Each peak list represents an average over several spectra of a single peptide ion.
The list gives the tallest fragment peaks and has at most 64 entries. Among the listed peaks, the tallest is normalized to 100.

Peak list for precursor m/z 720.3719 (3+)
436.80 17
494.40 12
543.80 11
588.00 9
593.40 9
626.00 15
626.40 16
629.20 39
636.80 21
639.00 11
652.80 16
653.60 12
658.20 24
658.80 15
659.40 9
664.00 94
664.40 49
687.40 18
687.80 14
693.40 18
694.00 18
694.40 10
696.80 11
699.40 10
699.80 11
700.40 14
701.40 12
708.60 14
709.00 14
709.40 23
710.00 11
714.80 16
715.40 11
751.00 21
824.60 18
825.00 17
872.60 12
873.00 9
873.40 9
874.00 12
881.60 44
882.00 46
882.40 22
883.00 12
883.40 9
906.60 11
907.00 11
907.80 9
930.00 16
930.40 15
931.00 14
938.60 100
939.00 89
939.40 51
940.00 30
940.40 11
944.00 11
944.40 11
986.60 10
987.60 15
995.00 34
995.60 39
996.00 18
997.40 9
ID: VAINNM(+15.99)DLSVVDKDQSIGPK
Confidence in the match: 99%
Not ruled out: none close
Chemical formula: C91H155N25O33S; Monoisotopic mass: 2158.0940 Da; Backbone bonds with an ion: 12 of 19; Order taken from the database: V1-A2, D12-K13, Q15-K20
Peaks accounted for: 629.20 [y6], 987.60 [y9], 543.80 [y10²⁺], 593.40 [y11²⁺], 636.80 [y12²⁺], 693.40 [y13²⁺], 751.00 [y14²⁺], 824.60 [y15²⁺], 881.60 [y16²⁺], 938.60 [y17²⁺], 995.00 [y18²⁺], 664.00 [y18³⁺], 708.60 [b13²⁺], 872.60 [y8 or y16-H2O²⁺]

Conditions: Sampled organism(s): Danio rerio. Fragmentation = CID. Fragment masses are of low resolution, good to about 0.5 m/z.